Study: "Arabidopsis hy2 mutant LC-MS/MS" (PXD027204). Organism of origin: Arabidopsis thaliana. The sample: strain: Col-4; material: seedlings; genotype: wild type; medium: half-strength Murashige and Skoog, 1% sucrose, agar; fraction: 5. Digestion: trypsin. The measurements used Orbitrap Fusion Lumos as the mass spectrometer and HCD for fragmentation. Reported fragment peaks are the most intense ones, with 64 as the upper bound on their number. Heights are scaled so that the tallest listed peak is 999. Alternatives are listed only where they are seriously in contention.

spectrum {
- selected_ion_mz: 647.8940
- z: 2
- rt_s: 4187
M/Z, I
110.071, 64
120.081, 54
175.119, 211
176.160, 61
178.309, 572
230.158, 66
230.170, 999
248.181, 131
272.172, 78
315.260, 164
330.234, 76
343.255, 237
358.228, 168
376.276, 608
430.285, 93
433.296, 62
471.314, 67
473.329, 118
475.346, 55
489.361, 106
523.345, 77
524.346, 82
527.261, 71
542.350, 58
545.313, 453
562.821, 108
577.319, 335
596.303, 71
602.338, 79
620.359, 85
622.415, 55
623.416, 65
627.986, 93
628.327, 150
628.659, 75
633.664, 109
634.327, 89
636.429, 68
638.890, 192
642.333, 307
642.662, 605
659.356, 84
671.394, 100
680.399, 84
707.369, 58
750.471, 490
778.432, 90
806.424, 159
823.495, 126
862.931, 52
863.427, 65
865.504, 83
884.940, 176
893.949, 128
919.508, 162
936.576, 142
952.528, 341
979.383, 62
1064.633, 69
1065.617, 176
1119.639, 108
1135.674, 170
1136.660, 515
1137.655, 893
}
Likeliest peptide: (+229.16)-LSDGGFLK(+229.16) - 99%
Calculated monoisotopic mass: 1293.7698 Da
Precursor mass error: +2.8 ppm
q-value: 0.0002
Neutral mass: 1293.773 Da
Residues the ladder does not order: none
Fragment matches: 120.081 (Imm-F), 230.170 (cleaved tag), 315.260 (a1), 343.255 (b1), 376.276 (y1), 430.285 (b2), 489.361 (y2), 545.313 (b3), 602.338 (b4), 636.429 (y3), 638.890 (parent-H2O++), 659.356 (b5), 750.471 (y5), 778.432 (a6), 806.424 (b6), 865.504 (y6), 919.508 (b7), 952.528 (y7)